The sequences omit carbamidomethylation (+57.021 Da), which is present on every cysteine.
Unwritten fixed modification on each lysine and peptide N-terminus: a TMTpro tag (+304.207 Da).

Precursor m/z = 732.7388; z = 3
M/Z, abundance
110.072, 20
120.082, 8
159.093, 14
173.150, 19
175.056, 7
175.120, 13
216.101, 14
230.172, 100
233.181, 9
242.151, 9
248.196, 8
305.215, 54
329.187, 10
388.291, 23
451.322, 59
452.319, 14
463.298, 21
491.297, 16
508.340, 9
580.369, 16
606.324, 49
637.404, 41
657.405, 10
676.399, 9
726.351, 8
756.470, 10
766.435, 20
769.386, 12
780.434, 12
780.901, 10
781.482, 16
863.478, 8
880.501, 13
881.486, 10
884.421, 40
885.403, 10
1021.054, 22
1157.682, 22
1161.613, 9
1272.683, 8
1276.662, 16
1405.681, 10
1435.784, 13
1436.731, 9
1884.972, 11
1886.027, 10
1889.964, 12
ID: WDYDKNEWK - 99%
PTMs: only the fixed ones | Formula: C84[13C]21H153N17[15N]6O27 | Calculated mass: 2195.1833 Da | Share of listed intensity explained: 41% | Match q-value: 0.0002 | Protein: Cytochrome c oxidase subunit 4 isoform 1, mitochondrial (Cox4i1, P19783) | Position in protein: 160-168 | Measured neutral mass: 2195.195 Da | Residues the ladder does not order: none
Fragment matches: 159.093 is imm. W, 305.215 is cleaved tag, 451.322 is y_1, 463.298 is a_1, 491.297 is b_1, 606.324 is b_2, 637.404 is y_2, 676.399 is int KNE, 766.435 is y_3, 769.386 is b_3, 863.478 is y_4-17, 880.501 is y_4, 884.421 is b_4

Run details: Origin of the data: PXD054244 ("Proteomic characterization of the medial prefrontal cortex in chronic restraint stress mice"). Organism of origin: Mus musculus. Chronic restraint stress was used to model depression in mice, and proteins of the medial prefrontal cortex were compared between stressed and control mice by TMT-labelled quantitative proteomics. Differential proteins were analysed for functional enrichment, pointing to synaptic function, autophagy and Wnt2b/beta-catenin signalling. Conditions of this sample: material: medial prefrontal cortex. enzyme=trypsin. Measured on Orbitrap Fusion Lumos.